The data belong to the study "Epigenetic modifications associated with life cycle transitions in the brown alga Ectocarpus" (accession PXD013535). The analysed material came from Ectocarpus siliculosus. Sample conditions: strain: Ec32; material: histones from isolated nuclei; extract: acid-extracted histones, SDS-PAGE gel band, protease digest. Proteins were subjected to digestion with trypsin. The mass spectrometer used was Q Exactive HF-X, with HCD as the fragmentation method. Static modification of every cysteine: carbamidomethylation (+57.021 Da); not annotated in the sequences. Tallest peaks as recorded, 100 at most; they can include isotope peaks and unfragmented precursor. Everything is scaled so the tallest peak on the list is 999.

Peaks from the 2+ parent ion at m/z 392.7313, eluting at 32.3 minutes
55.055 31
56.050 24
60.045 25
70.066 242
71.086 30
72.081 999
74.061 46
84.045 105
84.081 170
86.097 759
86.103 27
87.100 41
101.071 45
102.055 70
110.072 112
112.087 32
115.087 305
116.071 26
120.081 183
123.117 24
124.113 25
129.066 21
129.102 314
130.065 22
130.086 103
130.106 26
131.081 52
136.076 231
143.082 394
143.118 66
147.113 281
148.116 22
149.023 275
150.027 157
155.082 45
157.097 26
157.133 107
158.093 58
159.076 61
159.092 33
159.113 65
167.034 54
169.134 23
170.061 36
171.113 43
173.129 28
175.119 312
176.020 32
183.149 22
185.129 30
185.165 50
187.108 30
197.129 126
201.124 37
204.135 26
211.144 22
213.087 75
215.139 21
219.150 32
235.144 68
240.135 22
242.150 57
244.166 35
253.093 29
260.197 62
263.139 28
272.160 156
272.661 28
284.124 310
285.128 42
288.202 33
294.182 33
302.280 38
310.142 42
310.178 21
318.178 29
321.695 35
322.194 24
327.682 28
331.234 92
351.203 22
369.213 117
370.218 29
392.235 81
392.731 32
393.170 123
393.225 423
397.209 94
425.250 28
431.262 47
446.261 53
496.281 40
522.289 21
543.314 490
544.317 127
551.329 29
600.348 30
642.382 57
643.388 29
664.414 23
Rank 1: AAVPDAIK (confident, 99%)
Modified residues: none
Matched intensity: 59%
Cleavages seen: 6 of 7
Species: Ectocarpus siliculosus
Observed mass: 783.448 Da
Residues the ladder does not order: none
Fragment ions: immonium P 70.066, immonium V 72.081, immonium K-NH3 84.081, immonium L/I 86.097, immonium L/I isotope 87.100, a(2) 115.087, y(1)-H2O 129.102, y(1)-NH3 130.086, y(1)-H2O isotope 130.106, b(2) 143.082, internal-AV-CO 143.118, y(1) 147.113, y(1) isotope 148.116, internal-AI-CO 157.133, internal-VP-CO 169.134, internal-AV 171.113, internal-AI 185.129, internal-VP 197.129, internal-PD 213.087, b(3) 242.150, y(2) 260.197, y(5)++ 272.160, y(5)++ isotope 272.661, internal-PDA 284.124, internal-PDA isotope 285.128, y(6)++ 321.695, y(6)++ isotope 322.194, y(3) 331.234, precursor++ 392.731, internal-PDAI 397.209, y(4) 446.261, y(5) 543.314, y(5) isotope 544.317, y(6) 642.382, y(6) isotope 643.388